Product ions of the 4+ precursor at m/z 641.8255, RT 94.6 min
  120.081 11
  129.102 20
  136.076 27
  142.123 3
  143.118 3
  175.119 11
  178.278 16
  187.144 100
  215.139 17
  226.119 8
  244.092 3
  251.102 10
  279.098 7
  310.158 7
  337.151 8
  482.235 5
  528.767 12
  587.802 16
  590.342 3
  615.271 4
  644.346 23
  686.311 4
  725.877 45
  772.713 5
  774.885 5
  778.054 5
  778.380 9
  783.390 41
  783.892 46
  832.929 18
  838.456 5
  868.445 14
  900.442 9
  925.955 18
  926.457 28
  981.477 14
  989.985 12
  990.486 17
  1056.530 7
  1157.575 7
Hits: {"TIENKQDAVDYLTW(+31.99)TFLYRR": "90%"}
Modified residues: dioxidation on W14
Calculated monoisotopic mass: 2563.2707 Da
Precursor error: +0.9 ppm
Intensity explained: 84%
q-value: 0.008
Taxon: Mus musculus
Precursor neutral mass: 2563.273 Da
Stretches of unproven order: T1-I2, E3-K5, T13-R19
Fragment matches: 120.08 is imm F, 136.08 is imm Y, 175.12 is y1+, 187.14 is a2+, 215.14 is b2+, 244.09 is int(EN), 251.10 is int(DY-CO), 279.10 is int(DY), 528.77 is y7-NH3++, 587.80 is y8++, 590.34 is y4-NH3+, 644.35 is y9++, 725.88 is y10++, 783.39 is y11++, 783.89 is y11++ M+1, 832.93 is y12++, 838.46 is y6-NH3+, 868.45 is y13++, 900.44 is b8+, 925.96 is y14++, 926.46 is y14++ M+1, 981.48 is y15-NH3++, 989.99 is y15++, 990.49 is y15++ M+1, 1056.53 is y7-NH3+, 1157.58 is y8-NH3+

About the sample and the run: The sample material stems from Mus musculus. Protease used: trypsin. Fragmentation: HCD; instrument: LTQ Orbitrap.